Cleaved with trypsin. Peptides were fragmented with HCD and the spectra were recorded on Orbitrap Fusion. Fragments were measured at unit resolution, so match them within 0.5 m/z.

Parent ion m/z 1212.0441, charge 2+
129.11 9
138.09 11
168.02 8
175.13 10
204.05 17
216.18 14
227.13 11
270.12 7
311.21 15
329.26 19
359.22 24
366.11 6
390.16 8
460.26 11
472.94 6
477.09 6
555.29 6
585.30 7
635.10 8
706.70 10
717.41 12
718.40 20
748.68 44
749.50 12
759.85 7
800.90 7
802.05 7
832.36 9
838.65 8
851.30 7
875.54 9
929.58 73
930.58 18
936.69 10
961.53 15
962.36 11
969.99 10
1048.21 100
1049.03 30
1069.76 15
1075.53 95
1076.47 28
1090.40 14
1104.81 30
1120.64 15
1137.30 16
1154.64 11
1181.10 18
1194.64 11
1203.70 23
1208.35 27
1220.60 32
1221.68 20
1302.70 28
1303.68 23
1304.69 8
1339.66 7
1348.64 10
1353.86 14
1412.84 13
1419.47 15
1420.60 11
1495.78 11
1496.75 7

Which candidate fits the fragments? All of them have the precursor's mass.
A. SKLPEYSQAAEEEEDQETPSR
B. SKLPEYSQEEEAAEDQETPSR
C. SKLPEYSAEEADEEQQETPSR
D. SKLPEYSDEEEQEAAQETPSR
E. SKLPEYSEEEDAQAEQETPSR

Answer: A
The matched b and y ions number 16 for A, 12 for B, 10 for C, 11 for D and 10 for E.

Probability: 0.99
Identified fragments: 175.13 y1, 216.18 b2, 311.21 b3-18, 329.26 b3, 359.22 y3, 460.26 y4, 555.29 b5, 717.41 y6, 718.40 b6, 800.90 y14-18^2, 832.36 y7, 961.53 y8, 962.36 y8 M+1, 1048.21 y18^2, 1075.53 b10, 1076.47 b10 M+1, 1090.40 y9, 1104.81 y19^2, 1348.64 y11, 1419.47 y12, 1420.60 y12 M+1